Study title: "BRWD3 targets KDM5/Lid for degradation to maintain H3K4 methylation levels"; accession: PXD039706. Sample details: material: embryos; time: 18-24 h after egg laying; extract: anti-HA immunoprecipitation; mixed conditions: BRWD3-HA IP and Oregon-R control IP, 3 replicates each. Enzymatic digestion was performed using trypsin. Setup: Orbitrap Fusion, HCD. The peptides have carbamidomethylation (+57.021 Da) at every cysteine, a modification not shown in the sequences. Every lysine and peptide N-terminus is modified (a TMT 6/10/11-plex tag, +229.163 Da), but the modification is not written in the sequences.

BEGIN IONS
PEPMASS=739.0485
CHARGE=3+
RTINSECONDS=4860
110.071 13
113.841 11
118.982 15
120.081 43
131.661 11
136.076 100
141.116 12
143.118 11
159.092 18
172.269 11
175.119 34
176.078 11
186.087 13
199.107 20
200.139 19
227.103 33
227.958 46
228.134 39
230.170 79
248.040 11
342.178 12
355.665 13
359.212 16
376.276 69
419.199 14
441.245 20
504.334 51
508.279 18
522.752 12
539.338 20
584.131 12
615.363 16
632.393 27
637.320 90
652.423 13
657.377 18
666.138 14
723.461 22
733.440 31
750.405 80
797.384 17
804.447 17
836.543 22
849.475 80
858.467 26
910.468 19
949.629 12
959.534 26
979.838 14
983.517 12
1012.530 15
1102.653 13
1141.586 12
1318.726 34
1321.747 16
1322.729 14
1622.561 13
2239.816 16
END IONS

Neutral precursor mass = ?
2214.124 Da. Working: subtract the proton mass 1.00728 from the m/z, then multiply by 3.

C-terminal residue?
Lysine, K.

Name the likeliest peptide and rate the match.
MFEIVYEDPETQQK
Confidence in the match: almost certain, 99%

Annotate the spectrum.
| m/z | ion |
|---|---|
| 376.28 | y1 |
| 504.33 | y2 |
| 632.39 | y3 |
| 733.44 | y4 |
| 959.53 | y6 |
| 508.28 | b2 |
| 637.32 | b3 |
| 750.41 | b4 |
| 849.48 | b5 |
| 1012.53 | b6 |
| 1141.59 | b7 |
| 615.36 | y3-NH3 |
| 199.11 | internal PE-CO |
| 227.10 | internal PE |
| 120.08 | imm. F |
| 136.08 | imm. Y |
| 230.17 | whole tag |

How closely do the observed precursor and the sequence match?
The calculated m/z is 739.0501, so the error is -2.1 ppm.